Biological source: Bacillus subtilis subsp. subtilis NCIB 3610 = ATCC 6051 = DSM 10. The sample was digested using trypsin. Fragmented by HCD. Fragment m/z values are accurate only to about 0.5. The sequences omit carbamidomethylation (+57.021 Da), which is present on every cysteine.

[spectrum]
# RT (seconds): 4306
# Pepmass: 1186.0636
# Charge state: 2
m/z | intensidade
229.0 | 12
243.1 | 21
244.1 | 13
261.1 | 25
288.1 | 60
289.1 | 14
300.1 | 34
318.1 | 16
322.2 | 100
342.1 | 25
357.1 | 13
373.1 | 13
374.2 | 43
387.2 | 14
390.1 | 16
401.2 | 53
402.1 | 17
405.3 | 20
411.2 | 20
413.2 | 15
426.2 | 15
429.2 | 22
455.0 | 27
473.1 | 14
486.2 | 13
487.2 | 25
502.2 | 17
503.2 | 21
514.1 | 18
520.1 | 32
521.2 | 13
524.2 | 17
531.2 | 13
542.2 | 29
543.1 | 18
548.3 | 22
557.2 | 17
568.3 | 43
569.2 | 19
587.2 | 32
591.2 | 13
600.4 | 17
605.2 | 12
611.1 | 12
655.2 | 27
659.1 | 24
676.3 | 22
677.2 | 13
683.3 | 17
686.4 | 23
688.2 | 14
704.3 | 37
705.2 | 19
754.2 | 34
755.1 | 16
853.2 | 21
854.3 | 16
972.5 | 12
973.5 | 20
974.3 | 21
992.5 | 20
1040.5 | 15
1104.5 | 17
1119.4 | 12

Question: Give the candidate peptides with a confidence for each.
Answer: TGELFGVTDALPMWVADMDFR
Estimated confidence: secure, 99%
Next best: nothing close

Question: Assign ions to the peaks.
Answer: 322.2 [y2], 568.3 [y4], 683.3 [y5], 754.2 [y6], 288.1 [b3], 401.2 [b4], 548.3 [b5], 605.2 [b6], 704.3 [b7], 1104.5 [b11], 587.2 [b6-H2O], 686.4 [b7-H2O], 973.5 [b10-H2O], 676.3 [a7], 402.1 [b4 isotope], 569.2 [y4 isotope], 705.2 [b7 isotope], 755.1 [y6 isotope]

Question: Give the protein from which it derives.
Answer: Cystathionine beta-lyase PatB (patB, Q08432), residues 20 to 40.

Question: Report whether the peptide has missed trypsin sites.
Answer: None were missed.